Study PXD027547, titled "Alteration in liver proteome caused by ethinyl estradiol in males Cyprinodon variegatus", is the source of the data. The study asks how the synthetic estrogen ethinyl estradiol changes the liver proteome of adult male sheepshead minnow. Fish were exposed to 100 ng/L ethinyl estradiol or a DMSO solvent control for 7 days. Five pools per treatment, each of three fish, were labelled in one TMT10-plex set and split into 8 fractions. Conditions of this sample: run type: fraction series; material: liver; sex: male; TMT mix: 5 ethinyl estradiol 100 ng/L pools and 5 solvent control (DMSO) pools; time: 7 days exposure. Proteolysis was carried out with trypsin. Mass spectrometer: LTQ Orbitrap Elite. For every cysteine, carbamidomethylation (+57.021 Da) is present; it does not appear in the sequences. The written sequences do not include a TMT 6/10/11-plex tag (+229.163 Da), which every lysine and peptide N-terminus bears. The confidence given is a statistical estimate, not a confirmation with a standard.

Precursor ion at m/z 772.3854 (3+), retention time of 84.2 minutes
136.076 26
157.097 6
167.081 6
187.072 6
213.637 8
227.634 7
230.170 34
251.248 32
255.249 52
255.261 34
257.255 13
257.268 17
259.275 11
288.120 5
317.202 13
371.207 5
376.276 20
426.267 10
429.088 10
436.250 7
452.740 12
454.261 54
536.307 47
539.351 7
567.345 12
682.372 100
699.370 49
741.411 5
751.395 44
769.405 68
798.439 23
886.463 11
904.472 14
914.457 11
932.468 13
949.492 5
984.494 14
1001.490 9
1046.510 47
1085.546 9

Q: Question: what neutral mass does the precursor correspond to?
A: By the relation M = (m/z − 1.00728) × 3, M is 2314.134 Da.

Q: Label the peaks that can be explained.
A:
136.076,imm(Y)
187.072,GE internal
227.634,b2++
230.170,cleaved tag
288.120,TGE internal
317.202,b1+
376.276,y1+
426.267,a2+
436.250,b2-H2O+
454.261,b2+
536.307,y2+
539.351,a3+
567.345,b3+
682.372,b4+
699.370,y3+
741.411,a5+
751.395,b5-H2O+
769.405,b5+
798.439,y4+
904.472,a6+
914.457,b6-H2O+
932.468,b6+
984.494,y6+
1046.510,b7+
1085.546,y7+

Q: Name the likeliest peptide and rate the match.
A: SHIDSYNPSTGEVYCK, probability 0.99